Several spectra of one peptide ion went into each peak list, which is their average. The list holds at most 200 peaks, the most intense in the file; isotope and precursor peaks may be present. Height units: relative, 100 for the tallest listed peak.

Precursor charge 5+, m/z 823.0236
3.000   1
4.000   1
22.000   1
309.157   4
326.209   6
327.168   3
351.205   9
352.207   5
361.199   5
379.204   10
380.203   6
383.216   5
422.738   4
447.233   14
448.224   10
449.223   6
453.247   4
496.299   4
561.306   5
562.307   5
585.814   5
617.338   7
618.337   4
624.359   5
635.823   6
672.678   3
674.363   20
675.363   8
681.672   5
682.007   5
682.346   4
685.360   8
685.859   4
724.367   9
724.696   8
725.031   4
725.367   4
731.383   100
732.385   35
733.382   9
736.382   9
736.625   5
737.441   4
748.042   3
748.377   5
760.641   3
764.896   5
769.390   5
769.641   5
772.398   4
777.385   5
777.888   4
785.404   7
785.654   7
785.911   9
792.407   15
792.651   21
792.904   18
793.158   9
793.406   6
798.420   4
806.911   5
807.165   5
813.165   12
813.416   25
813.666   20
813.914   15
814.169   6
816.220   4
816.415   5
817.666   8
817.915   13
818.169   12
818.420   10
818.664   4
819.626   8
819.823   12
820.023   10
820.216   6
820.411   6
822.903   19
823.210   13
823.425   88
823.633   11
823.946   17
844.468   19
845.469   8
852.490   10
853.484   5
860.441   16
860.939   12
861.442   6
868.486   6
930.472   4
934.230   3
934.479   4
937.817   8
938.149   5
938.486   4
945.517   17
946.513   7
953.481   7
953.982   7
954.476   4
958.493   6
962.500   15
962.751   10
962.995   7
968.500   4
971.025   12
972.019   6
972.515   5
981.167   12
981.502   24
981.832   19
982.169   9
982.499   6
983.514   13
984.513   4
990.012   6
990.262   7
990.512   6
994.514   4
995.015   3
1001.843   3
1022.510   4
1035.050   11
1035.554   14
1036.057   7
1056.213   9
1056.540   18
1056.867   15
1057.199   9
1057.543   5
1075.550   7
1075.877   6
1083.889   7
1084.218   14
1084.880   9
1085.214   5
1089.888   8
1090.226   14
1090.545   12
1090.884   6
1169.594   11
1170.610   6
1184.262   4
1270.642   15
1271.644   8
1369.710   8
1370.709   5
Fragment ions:
y8: 731.38
y8 iso1: 732.39
y16-H2O^2: 813.42
b25^3 iso1: 981.50
y7: 674.36
b25^3 iso2: 981.83
y9: 844.47
y11-NH3: 1056.54
y10: 945.52
b15^2: 860.44
y16-H2O^2 iso1: 813.91
y4: 447.23
b28^3 iso1: 1090.23
y20^2 iso1: 1035.55
b28^3 iso2: 1090.55
b15^2 iso1: 860.94
y19^2: 971.03
b25^3: 981.17
p-NH3^5 iso1: 819.82
y20^2: 1035.05
b20-NH3^2: 1169.59
p-NH3^5 iso2: 820.02
y8 iso2: 733.38
b18^3: 724.37
b25^3 iso3: 982.17
b27^3: 1056.21
y9 iso1: 845.47
b28^3: 1089.89
p-NH3^5: 819.63
b18^3 iso1: 724.70
y7 iso1: 675.36
b16^2 iso1: 953.98
y6: 617.34
y10 iso1: 946.51
y20^2 iso2: 1036.06
b16^2: 953.48
b28^3 iso3: 1090.88
b15^2 iso2: 861.44
p-NH3^5 iso3: 820.22
b19^3 iso1: 748.38
y12^2: 585.81
y11-NH3 iso1: 1057.54
b17^3: 681.67
b17^3 iso1: 682.01
b18^3 iso2: 725.03
int(PQT-H2O): 309.16
b18^3 iso3: 725.37
b17^3 iso2: 682.35
y6 iso1: 618.34
y9^2: 422.74
b16^2 iso2: 954.48
b19^3: 748.04
int(PQT): 327.17
First choice: HQLALTGDEDRLQLEWHQALLRGEMPQTIGGGIGQSR (confidence 0.90)
Mods: none | Chemical formula: C176H284N56O56S | Explained intensity: 44% | Order taken from the database: H1-E15, L20-M25, P26-Q27, G32-I33, G34-R37

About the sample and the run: The biological source of the sample is Escherichia coli. Fragmentation: HCD.